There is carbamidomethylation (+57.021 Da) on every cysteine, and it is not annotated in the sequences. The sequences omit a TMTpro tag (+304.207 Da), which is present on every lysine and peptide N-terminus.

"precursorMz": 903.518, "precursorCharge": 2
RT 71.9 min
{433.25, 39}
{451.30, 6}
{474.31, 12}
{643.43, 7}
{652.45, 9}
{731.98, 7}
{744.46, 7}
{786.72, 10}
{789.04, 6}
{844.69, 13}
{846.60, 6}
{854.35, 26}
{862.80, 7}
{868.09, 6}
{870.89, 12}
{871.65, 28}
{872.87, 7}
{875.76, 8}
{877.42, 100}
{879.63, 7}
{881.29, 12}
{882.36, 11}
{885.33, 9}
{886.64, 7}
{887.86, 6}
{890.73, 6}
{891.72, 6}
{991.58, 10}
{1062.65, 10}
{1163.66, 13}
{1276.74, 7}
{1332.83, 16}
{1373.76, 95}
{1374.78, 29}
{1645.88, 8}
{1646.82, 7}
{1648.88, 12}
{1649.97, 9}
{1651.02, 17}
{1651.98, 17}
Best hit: QPLTATTLSDVLSR 99%
Modifications: only the fixed ones
Calculated monoisotopic mass: 1805.0219 Da
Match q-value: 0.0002
Protein: Protein furry homolog-like (FRYL, O94915)
Location: 1838-1851
Species: Homo sapiens
Order not shown by the fragments: T6-D10, V11-R14
Fragment ions: 474.31 = y4 | 991.58 = y9 | 1062.65 = y10 | 1163.66 = y11 | 1276.74 = y12 | 1373.76 = y13 | 433.25 = b1 | 643.43 = b3 | 744.46 = b4 | 1332.83 = b10 | 1374.78 = y13 iso1

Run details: Species sampled: Homo sapiens. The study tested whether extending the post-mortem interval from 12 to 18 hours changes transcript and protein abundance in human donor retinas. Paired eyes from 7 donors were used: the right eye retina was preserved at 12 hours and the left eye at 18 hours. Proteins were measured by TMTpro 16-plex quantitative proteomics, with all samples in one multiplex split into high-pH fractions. Conditions of this sample: material: retina (macular punch inferior to fovea); mixed in multiplex: post-mortem interval 12 h and 18 h, 7 donors; fraction: high pH fraction 29% acetonitrile. Enzymatic digestion was performed using trypsin. Instrument: Orbitrap Eclipse, CID. Fragment m/z values are accurate only to about 0.5.